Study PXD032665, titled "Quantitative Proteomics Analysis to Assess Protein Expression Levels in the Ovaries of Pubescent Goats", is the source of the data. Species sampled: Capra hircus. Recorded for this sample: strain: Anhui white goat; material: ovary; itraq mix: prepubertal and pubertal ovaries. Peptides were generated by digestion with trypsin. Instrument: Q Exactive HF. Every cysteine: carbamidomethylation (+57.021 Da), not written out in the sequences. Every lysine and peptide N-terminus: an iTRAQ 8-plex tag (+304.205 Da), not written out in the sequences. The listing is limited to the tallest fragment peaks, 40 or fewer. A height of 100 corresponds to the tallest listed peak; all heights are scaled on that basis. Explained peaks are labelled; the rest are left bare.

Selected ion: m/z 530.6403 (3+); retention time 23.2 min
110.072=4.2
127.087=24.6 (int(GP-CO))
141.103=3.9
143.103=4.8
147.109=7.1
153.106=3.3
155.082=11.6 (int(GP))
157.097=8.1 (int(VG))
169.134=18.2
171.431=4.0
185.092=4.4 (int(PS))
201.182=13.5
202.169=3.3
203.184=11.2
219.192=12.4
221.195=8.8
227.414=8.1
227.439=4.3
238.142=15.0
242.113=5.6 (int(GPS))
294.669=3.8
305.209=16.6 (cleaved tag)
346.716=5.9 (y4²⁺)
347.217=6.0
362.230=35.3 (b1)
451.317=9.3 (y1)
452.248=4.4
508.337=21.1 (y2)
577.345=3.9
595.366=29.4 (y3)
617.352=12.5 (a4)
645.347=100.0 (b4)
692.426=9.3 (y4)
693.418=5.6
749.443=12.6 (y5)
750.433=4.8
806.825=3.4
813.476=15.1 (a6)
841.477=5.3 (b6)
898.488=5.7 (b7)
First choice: GP(+15.99)P(+15.99)GPVGPSGK (prob. 75%)
Neutral mass: 1588.899 Da